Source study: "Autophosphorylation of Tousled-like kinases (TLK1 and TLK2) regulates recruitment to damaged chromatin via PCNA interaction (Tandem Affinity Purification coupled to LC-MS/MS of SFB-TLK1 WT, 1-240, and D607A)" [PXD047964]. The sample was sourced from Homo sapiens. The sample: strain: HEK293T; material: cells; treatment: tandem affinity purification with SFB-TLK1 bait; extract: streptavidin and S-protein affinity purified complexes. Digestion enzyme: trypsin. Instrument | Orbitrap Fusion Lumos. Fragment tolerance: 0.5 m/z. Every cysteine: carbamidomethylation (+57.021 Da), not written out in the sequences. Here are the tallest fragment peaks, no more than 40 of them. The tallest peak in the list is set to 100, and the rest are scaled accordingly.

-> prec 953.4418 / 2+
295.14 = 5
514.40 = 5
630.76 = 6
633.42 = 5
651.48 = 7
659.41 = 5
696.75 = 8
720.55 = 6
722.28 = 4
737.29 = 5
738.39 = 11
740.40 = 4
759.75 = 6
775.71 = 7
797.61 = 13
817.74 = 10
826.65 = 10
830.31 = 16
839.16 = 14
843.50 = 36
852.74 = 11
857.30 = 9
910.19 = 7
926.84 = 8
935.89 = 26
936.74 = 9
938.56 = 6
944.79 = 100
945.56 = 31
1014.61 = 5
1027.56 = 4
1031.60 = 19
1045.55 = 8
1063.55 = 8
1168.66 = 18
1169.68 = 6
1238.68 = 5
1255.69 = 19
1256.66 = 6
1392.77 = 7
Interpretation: SPQNSHSHSTPSSSVRPN - 99%
Formula: C76H120N28O30
Mass error: -1.8 ppm
Explained intensity: 69%
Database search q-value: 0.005
Organism: Homo sapiens
Neutral mass: 1904.869 Da
Peptide ends: one end was not made by the enzyme
Order not fixed by the main ion series: P2-Q3, S9-T10, P11-S12, S13-R16, P17-N18
Fragment ions: 295.14 -> b3-H2O | 514.40 -> b5 | 633.42 -> b6-H2O | 651.48 -> b6 | 659.41 -> y6 | 696.75 -> y13++ | 738.39 -> b7 | 740.40 -> y14++ | 797.61 -> y15++ | 839.16 -> b16++ | 843.50 -> y8 | 852.74 -> y16-H2O++ | 857.30 -> b8-H2O | 910.19 -> y17++ | 944.79 -> precursor-H2O++ | 1014.61 -> y10-NH3 | 1031.60 -> y10 | 1045.55 -> b10-H2O | 1063.55 -> b10 | 1168.66 -> y11 | 1169.68 -> y11 M+1 | 1238.68 -> y12-NH3 | 1255.69 -> y12 | 1256.66 -> y12 M+1 | 1392.77 -> y13